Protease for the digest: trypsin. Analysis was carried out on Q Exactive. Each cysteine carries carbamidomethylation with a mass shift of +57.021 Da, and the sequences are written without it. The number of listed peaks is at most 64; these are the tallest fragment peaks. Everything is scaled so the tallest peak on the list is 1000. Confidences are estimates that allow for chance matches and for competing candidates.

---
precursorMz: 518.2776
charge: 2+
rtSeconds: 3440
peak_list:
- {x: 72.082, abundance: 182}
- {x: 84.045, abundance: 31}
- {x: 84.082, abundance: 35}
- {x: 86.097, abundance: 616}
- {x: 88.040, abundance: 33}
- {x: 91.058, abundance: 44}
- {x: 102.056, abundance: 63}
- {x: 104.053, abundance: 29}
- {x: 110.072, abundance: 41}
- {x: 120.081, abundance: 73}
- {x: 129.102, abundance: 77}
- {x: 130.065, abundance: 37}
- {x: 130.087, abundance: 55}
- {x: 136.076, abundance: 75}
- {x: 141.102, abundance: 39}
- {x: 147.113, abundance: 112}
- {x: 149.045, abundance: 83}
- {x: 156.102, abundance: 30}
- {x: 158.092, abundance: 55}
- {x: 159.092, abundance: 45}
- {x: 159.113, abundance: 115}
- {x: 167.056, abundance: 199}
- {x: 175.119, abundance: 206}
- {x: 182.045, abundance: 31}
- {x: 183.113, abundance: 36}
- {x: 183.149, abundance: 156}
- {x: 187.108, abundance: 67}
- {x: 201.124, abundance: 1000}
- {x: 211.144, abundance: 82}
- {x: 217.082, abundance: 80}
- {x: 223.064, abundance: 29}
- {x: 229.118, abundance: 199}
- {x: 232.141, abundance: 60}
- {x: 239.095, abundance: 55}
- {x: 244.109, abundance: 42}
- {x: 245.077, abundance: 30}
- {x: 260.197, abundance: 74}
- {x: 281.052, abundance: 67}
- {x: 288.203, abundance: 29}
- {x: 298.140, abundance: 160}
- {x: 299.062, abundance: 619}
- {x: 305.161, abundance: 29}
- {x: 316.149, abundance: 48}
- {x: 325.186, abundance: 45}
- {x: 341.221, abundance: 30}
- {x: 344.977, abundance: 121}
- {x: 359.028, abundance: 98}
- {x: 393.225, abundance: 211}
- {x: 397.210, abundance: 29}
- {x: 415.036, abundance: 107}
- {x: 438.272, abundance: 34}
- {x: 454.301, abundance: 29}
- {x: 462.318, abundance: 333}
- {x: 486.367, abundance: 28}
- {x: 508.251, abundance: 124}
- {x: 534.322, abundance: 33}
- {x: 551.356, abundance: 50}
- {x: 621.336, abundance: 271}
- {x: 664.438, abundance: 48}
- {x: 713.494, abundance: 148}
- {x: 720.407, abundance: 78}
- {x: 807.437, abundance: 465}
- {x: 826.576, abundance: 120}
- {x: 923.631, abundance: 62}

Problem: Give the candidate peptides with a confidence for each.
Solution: DISVLDAFR, confident

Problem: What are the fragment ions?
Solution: imm(V) (72.082), imm(L/I) (86.097), a_1 (88.040), imm(F) (120.081), y_1-17 (158.092), SV-28 internal (159.113), y_1 (175.119), SV internal (187.108), a_2 (201.124), b_2 (229.118), b_3-18 (298.140), y_2-17 (305.161), b_3 (316.149), y_3 (393.225), b_4-18 (397.210), y_4 (508.251), y_5 (621.336), y_6 (720.407), y_7 (807.437)
Looks chimeric with: IPLNLLLLK (2+, m/z 518.86): y_1 (147.113), b_2 (211.144), y_2 (260.197), b_4 (438.272), y_4 (486.367), b_5 (551.356), b_6 (664.438), y_6 (713.494), y_7 (826.576), y_8 (923.631)